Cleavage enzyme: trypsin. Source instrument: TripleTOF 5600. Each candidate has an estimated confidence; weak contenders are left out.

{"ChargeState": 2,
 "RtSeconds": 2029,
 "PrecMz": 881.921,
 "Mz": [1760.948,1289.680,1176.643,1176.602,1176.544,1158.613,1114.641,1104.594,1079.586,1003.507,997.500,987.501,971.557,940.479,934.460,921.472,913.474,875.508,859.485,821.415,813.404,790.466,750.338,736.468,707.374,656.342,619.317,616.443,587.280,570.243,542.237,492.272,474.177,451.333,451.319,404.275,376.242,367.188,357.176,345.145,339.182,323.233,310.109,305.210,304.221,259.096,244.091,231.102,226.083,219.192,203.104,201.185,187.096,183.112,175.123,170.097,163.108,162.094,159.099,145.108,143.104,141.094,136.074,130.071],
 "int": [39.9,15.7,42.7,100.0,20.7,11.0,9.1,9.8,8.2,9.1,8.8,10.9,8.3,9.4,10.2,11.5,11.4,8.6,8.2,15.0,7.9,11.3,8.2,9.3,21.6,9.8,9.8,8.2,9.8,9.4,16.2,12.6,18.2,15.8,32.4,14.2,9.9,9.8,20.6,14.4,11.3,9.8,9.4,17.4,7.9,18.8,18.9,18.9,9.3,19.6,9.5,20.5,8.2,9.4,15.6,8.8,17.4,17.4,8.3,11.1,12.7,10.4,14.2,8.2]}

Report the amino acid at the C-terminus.
Arginine, i.e. R.

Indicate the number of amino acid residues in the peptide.
Peptide length = 17 residues.

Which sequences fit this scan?
TENELPSAVDALGGFSR, 99%

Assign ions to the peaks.
175.123 (y1) | 203.104 (a2) | 231.102 (b2) | 345.145 (b3) | 357.176 (internal-NEL) | 474.177 (b4) | 570.243 (b5-NH3) | 587.280 (b5) | 619.317 (y6-NH3) | 707.374 (y7) | 921.472 (y9) | 1079.586 (y11) | 1158.613 (y12-H2O) | 1176.602 (y12) | 1289.680 (y13)

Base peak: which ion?
The peak at m/z 1176.602 belongs to y12, i.e. the last 12 residues (PSAVDALGGFSR), charge 1+.